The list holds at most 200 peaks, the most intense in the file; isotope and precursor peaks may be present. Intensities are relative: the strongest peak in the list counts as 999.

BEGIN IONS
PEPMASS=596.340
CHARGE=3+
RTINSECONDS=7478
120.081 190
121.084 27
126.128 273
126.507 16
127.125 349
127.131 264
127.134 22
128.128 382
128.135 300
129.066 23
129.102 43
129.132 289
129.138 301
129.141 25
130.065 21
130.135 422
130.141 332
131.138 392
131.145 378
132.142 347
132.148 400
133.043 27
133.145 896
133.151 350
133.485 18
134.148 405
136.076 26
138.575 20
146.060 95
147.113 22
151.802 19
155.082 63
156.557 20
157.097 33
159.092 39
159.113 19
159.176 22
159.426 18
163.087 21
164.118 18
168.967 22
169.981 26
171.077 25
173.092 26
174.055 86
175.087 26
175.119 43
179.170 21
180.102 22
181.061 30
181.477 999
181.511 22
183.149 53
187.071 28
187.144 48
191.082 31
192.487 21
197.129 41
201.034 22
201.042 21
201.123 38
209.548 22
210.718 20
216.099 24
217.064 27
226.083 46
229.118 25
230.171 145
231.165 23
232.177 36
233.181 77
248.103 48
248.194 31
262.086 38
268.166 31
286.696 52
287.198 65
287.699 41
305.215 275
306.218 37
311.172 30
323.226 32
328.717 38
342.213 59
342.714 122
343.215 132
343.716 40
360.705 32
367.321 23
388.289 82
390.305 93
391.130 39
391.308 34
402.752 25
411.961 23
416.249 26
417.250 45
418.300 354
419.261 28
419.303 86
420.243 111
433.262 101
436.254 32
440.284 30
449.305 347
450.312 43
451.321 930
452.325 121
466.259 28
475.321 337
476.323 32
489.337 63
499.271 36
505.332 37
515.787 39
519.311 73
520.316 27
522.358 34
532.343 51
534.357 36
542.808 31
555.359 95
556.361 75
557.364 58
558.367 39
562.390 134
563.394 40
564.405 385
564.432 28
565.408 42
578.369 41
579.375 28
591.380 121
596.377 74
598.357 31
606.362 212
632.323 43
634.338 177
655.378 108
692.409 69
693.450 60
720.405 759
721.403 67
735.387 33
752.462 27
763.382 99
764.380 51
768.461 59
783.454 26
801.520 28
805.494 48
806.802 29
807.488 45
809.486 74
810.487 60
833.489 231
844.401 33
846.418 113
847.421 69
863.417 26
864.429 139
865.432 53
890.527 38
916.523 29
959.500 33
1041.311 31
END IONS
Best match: (tmtpro)-LGMNLM(ox)NELK(tmtpro)
Conf.: 0.99
Other possibilities: none
PTMs: a TMTpro tag on the N-terminus, oxidation on M6 and a TMTpro tag on K10; Calculated monoisotopic mass: 1785.9978 Da; Cleavages seen: 9 of 9; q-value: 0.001; Precursor neutral mass: 1785.998 Da; Residues whose order the peaks leave open: none
Annotated peaks: tag reporter = 126.128, tag reporter = 127.125, tag reporter = 127.131, tag reporter = 127.134, tag reporter = 128.128, tag reporter = 128.135, tag reporter = 129.132, tag reporter = 129.138, tag reporter = 129.141, tag reporter = 130.135, tag reporter = 130.141, tag reporter = 131.138, tag reporter = 131.145, tag reporter = 132.142, tag reporter = 132.148, tag reporter = 133.145, tag reporter = 133.151, tag reporter = 134.148, tag ion = 305.215, tag ion+i = 306.218, a1 = 390.305, internal M(ox)NE = 391.130, a1+i = 391.308, b1 = 418.300, b1+i = 419.303, y1 = 451.321, y1+i = 452.325, b2 = 475.321, b2+i = 476.323, y2 = 564.405, y2+i = 565.408, a3 = 578.369, a3+i = 579.375, b3 = 606.362, a4 = 692.409, y3 = 693.450, b4 = 720.405, b4+i = 721.403, a5 = 805.494, y4 = 807.488, b5 = 833.489, y5-CH4SO = 890.527, b6-CH4SO = 916.523

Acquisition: The study covers Homo sapiens and Mus musculus. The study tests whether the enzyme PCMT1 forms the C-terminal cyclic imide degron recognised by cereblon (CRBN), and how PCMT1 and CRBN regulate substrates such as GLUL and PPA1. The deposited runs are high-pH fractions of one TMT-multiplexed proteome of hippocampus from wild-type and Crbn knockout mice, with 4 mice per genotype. Recorded for this sample: run type: fraction series; material: hippocampus; tmt channels: wild type and Crbn knockout mice (4 each); fraction: 4. The digesting enzyme was trypsin. Run on Orbitrap Eclipse, fragmented with HCD.